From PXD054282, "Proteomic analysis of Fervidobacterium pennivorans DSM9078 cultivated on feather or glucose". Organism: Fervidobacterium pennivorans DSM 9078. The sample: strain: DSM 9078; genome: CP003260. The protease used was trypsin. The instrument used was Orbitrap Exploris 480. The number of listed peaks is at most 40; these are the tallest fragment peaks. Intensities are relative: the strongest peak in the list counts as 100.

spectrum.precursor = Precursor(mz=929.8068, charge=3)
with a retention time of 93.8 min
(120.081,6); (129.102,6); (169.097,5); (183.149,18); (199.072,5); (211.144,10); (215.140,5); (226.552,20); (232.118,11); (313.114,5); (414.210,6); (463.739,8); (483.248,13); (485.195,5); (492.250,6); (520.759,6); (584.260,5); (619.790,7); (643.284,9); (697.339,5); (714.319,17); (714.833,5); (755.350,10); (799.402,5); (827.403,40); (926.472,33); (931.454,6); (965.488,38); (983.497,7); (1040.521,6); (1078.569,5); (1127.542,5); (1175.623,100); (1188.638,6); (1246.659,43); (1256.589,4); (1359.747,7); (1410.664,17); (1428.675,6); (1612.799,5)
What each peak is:
  755.350 y7
  965.488 y9
  483.248 y9^2+
  1078.569 y10
  1175.623 y11
  1246.659 y12
  1359.747 y13
  643.284 b6
  714.319 b7
  827.403 b8
  414.210 b8^2+
  926.472 b9
  463.739 b9^2+
  983.497 b10
  492.250 b10^2+
  1040.521 b11
  520.759 b11^2+
  1127.542 b12
  1256.589 b13
  1428.675 b15
  1612.799 b17
  619.790 b13-H2O^2+
  1410.664 b15-H2O
  169.097 internal-AP
  183.149 internal-PL-CO
  211.144 internal-PL
  215.140 internal-TI
  120.081 Imm-F
Sequence: HGYADVAIVGGSEATIAPLPISGFASMR
Chance of being right: 0.50
Runners-up: HGYADVAIVGGSEATIAPLPIAGFASM[Oxidation]R (0.40)
Measured neutral mass: 2786.399 Da